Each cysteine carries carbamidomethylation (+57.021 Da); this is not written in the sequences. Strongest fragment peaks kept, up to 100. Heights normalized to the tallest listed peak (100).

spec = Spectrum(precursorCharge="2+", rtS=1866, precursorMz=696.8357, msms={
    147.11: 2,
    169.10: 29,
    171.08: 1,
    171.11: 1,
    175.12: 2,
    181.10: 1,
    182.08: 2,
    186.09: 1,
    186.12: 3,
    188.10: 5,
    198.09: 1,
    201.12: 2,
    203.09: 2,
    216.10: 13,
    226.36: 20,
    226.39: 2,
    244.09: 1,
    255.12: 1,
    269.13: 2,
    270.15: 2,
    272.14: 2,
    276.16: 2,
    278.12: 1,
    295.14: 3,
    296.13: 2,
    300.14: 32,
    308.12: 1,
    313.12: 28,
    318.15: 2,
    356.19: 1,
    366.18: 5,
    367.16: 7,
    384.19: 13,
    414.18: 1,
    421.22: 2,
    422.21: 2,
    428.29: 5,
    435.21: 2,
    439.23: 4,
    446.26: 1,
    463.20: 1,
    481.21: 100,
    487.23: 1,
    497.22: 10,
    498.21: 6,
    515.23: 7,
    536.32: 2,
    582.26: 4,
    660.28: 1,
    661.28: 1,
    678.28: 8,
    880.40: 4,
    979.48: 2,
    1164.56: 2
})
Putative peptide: EVANVCNQSLMK
P(correct): 90%
Alternatives: n/a
Mods: only the fixed ones
Monoisotopic mass: 1391.6537 Da
Backbone bonds with an ion: 4 of 11
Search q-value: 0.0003
Protein match: Protein VAC14 homolog (VAC14, Q08AM6)
Location: 319-330
Organism: Homo sapiens
Neutral mass: 1391.657 Da
Order not shown by the fragments: E1-V2, A3-N4, C6-M11
Fragment ions:
mz,ion
147.11,y1
201.12,a2
880.40,y7
979.48,y8
1164.56,y10

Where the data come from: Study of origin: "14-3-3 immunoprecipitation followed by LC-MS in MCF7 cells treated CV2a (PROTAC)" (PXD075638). Organism(s): Homo sapiens. Experimental condition: strain: MCF7; material: cells; extract: pan-14-3-3 immunoprecipitation. Enzyme used for proteolysis: trypsin. Spectra from Orbitrap Exploris 480, fragmentation method HCD.